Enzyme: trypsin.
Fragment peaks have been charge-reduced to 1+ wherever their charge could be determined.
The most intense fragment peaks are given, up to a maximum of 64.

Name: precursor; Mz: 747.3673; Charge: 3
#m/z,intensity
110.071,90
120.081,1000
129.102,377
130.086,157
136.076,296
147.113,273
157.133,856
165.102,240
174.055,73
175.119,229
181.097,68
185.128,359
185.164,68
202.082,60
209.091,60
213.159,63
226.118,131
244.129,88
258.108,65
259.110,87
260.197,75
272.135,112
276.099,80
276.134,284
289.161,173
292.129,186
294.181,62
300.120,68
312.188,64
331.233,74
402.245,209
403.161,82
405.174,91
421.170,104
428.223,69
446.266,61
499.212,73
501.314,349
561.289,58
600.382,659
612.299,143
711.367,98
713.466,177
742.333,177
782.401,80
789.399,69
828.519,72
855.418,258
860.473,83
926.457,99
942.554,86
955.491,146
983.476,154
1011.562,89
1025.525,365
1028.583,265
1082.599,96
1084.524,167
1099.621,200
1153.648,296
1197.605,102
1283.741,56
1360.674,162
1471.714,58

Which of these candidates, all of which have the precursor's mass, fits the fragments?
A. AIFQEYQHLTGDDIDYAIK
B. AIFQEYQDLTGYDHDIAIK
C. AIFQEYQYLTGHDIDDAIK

Answer: C (AIFQEYQYLTGHDIDDAIK). For the b and y ions, the match counts are 5 for A, 5 for B and 12 for C.

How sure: 0.99
Ions assigned:
| m/z | ion |
|---|---|
| 120.081 | imm(F) |
| 157.133 | a2 |
| 129.102 | y1-H2O |
| 185.128 | b2 |
| 136.076 | imm(Y) |
| 147.113 | y1 |
| 1084.524 | y10 |
| 1360.674 | y12 |
| 130.086 | y1-NH3 |
| 983.476 | y9 |
| 421.170 | QEY internal |
| 1197.605 | y11 |
| 926.457 | y8 |
| 405.174 | FQE internal |
| 110.071 | imm(H) |
| 403.161 | QEY-H2O internal |
| 260.197 | y2 |
| 331.233 | y3 |
| 789.399 | y7 |
| 446.266 | y4 |
| 561.289 | y5 |
| 1471.714 | y13-NH3 |